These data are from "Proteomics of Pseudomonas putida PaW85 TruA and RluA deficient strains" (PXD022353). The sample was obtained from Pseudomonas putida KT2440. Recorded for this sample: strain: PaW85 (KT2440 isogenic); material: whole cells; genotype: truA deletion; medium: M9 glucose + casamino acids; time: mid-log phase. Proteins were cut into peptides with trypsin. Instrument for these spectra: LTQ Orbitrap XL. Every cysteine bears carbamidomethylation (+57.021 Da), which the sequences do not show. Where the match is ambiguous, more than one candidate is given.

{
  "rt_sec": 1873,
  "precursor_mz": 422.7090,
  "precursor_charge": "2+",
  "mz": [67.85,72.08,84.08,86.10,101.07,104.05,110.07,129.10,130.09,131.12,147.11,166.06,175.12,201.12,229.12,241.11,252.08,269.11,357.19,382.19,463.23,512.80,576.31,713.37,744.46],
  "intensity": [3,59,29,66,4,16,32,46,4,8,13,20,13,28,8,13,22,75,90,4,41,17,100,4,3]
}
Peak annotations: y1 +R (175.12); y4 +SNS (463.23); y5 +L (576.31); y6 +H (713.37); y6²⁺ (357.19); b2 +MH (269.11); b3 +L (382.19); a2 (241.11); internal-LS (201.12); Imm-L/I (86.10); Imm-M (104.05); Imm-H (110.07)
Top candidate: MHLSNSR (confidence 95%)
Modified residues: none; Monoisotopic mass: 843.4021 Da; Precursor mass error: +1.6 ppm; Intensity explained: 67%; Source protein: Transcriptional regulator, GntR family (PP_3603, Q88GW4); Protein positions: 233-239; Taxon: Pseudomonas putida